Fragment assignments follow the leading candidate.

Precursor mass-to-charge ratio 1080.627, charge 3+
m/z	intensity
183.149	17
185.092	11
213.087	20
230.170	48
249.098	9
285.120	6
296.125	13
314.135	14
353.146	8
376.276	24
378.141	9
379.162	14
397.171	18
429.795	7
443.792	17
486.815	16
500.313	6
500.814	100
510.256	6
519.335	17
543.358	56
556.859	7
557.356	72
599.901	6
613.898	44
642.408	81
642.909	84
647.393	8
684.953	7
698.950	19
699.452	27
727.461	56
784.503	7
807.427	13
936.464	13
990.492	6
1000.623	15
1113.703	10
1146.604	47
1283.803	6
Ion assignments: 376.28 = y1+ | 519.34 = y2+ | 647.39 = y3+ | 807.43 = y4+ | 936.46 = y5+ | 1146.60 = y7+ | 443.79 = b4++ | 1000.62 = b5+ | 500.81 = b5++ | 1113.70 = b6+ | 557.36 = b6++ | 613.90 = b7++ | 1283.80 = b8+ | 642.41 = b8++ | 698.95 = b9++ | 727.46 = b10++ | 185.09 = internal PD-CO | 213.09 = internal PD | 296.13 = internal PDT-H2O | 314.14 = internal PDT | 230.17 = intact tag | 642.91 = b8++ M+1 | 699.45 = b9++ M+1
Top hit: (+229.16)-VK(+229.16)AENIIGLGLPDTTIPIEC(+57.02)QE(+14.02)K(+229.16) (0.90)
Molecular formula: C136[13C]12H250N31[15N]3O43S
Bonds covered: 13 of 22
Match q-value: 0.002
Protein: Titin (Ttn, A2ASS6)
Residues: 19271-19293
Protein's organism: Mus musculus
Measured neutral mass: 3238.859 Da
Residues the ladder does not order: V1-E4, L11-I16, P17-I18

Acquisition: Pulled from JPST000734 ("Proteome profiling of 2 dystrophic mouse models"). The sample derives from Mus musculus. Experimental condition: strain: C57BL/6 background; material: tibialis anterior muscle; health: mixed: healthy and Duchenne muscular dystrophy models; time: 80 weeks of age; multiplexed genotypes: wild type, mdx, mdx52 (3 mice each); fraction: IEF fraction 56. Proteolytic enzyme: trypsin. Note that the data were acquired on Q Exactive with HCD fragmentation.